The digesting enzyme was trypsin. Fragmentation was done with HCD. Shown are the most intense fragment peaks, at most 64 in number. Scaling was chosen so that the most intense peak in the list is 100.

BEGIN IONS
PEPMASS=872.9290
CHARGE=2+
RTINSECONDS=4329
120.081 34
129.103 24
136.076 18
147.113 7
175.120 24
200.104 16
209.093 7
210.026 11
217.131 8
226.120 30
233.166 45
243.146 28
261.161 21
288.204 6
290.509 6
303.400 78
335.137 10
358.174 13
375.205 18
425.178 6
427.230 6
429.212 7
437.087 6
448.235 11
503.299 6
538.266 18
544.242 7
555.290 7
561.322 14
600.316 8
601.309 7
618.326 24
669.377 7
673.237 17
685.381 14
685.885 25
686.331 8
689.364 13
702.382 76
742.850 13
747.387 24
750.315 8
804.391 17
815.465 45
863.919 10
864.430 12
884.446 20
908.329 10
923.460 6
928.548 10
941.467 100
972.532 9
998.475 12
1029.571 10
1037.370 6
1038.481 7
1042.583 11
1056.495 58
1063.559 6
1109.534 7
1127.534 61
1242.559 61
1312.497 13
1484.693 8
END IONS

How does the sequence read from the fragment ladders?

For the precursor at m/z 872.9290 in charge state 2+, the neutral mass is 1743.843 Da.

The y series is read from the C-terminus and starts from water plus a proton (19.018):
y1 175.120: +156.102 = R
y2 288.204: +113.084 = L/I
y3 448.235: +160.031 = C(+57.02)
y4 561.322: +113.087 = L/I
y 747.387: +186.065 = a gap that fits W, or A + D, or E + G (order open)
y 884.446: +137.059 = H
y 941.467: +57.021 = G
y 1056.495: +115.028 = tentatively D
y 1127.534: +71.039 = A
y 1242.559: +115.025 = D
y 1484.693: +242.134 = a gap that fits E + L/I, or K + N (order open)
The gap from the last y ion to the whole peptide (MH+) is 260.16, which corresponds to a gap that fits F + L/I (order open)

b ions read from the N-terminal end; the starting point is a proton (1.007):
b2 261.161: +260.154 = a gap that fits F + L/I (order open)
b3 375.205: +114.044 = N
b4 503.299: +128.094 = K
b5 618.326: +115.027 = D
b6 689.364: +71.038 = A
b7 804.391: +115.027 = tentatively D
b9 998.475: +194.084 = a gap that fits G + H (order open)

The steps fix <gap 260.154>NKDA<gap 115.027>GH<gap 186.065>LC(+57.02)LR, where a mass stands for residues that they leave open. Mass does not tell L from I, so L stands for either.

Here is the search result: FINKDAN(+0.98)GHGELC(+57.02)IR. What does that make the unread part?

The gap of 260.154 is FI, calculated 260.152.
The gap of 115.027 is N(+0.98), calculated 115.027.
The gap of 186.065 is GE, calculated 186.064.
Calculated mass 1743.836 Da; observed 1743.843 Da.

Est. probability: 99%
Matched peaks: immonium F (120.081), y1+ (175.120), a2+ (233.166), int. NK (243.146), b2+ (261.161), y2+ (288.204), b3-NH3+ (358.174), b3+ (375.205), int. NKDA (429.212), y3+ (448.235), b4+ (503.299), y4+ (561.322), b5-H2O+ (600.316), b5+ (618.326), b6+ (689.364), y13++ (742.850), y6+ (747.387), b7+ (804.391), prec-H2O++ (863.919), y7+ (884.446), y8-H2O+ (923.460), y8+ (941.467), b9+ (998.475), y9+ (1056.495), y10+ (1127.534), y11+ (1242.559), y13+ (1484.693)